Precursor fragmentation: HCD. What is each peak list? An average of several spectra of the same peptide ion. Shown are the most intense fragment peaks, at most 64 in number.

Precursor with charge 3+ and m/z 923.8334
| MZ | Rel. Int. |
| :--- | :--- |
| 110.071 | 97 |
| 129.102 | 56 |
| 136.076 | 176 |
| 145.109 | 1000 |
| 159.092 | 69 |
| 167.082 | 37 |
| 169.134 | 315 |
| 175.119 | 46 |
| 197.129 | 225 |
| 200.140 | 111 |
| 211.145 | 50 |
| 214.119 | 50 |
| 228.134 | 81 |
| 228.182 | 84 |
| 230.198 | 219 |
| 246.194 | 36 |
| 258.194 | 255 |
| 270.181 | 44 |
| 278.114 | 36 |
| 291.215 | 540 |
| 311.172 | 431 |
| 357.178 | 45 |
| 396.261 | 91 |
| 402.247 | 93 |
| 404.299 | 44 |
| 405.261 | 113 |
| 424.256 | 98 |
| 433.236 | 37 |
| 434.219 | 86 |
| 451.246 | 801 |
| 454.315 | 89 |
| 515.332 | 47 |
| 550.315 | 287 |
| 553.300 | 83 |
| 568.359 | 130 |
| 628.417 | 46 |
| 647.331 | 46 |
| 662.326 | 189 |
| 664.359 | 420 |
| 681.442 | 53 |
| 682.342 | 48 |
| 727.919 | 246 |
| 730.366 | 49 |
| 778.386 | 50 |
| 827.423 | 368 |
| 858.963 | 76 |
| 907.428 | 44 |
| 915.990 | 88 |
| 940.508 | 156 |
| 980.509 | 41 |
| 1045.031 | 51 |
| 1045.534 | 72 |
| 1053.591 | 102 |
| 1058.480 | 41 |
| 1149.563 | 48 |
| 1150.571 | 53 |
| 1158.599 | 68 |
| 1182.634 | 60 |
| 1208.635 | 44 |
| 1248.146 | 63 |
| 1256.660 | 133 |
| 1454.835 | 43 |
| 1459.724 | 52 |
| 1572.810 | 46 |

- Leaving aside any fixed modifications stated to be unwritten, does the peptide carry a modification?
  Yes. To report: an iTRAQ 4-plex tag on the N-terminus, an iTRAQ 4-plex tag on K11, carbamidomethylation on C18 and an iTRAQ 4-plex tag on K19.

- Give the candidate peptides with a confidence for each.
  (+144.10)-IPVNIEENFDK(+144.10)ELLYNVC(+57.02)K(+144.10) (0.99)

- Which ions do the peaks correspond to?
  tag ion 145.109
y2+ 451.246
y1+ 291.215
int PVN 311.172
y4+ 664.359
y5+ 827.423
int PV-CO 169.134
y3+ 550.315
b1+ 258.194
y9++ 727.919
int PV 197.129
a1+ 230.198
imm Y 136.076
y6+ 940.508
y18++ 1256.660
b4+ 568.359
int NI-CO 200.140
int PVNI 424.256
int K(+144.10)E 402.247
b3+ 454.315
y12++ 915.990
y2-NH3+ 434.219
int PVNIE 553.300
int NI 228.134
b12++ 858.963
y14++ isotope 1045.534
y16++ 1158.599
y18-NH3++ 1248.146
y8+ 1182.634
b5+ 681.442
y14++ 1045.031
int VN 214.119
int PVNIEE 682.342
int K(+144.10)EL 515.332
int K(+144.10)ELL 628.417
y4-NH3+ 647.331
int NIE 357.178
y9+ 1454.835
y13++ 980.509
y2-H2O+ 433.236
int YN 278.114

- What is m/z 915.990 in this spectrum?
  Assignment for m/z 915.990: y12++, i.e. the last 12 residues (NFDKELLYNVCK), charge 2+.

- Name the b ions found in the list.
  b1, b3, b4, b5 and b12.

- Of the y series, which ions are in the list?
  y1, y2, y3, y4, y5, y6, y8, y9, y12, y13, y14, y16 and y18.